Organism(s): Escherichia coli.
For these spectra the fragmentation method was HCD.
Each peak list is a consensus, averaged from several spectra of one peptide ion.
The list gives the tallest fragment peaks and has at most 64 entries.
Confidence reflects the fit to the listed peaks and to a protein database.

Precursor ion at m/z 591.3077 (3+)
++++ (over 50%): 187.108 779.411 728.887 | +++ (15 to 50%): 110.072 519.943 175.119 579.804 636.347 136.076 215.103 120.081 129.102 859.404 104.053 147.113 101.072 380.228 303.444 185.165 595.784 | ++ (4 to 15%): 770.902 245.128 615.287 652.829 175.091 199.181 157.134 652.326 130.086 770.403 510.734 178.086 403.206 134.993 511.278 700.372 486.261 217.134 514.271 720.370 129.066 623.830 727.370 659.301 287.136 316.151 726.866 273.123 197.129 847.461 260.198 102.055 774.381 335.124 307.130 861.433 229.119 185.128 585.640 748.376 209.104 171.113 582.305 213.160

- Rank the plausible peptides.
  DVTGQLHFDSLRLDR (0.99)

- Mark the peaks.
  - imm Q, 101.072
- imm H, 110.072
- imm F, 120.081
- y1, 175.119
- a2, 187.108
- b2, 215.103
- LD internal, 229.119
- y2-NH3, 273.123
- TGQ internal, 287.136
- b3, 316.151
- y6²⁺, 380.228
- y12³⁺, 486.261
- y8²⁺, 511.278
- y13³⁺, 519.943
- y9²⁺, 579.804
- y10²⁺, 636.347
- y11²⁺, 700.372
- y12-NH3²⁺, 720.370
- y12²⁺, 728.887
- y13-H2O²⁺, 770.403
- y13-NH3²⁺, 770.902
- y13²⁺, 779.411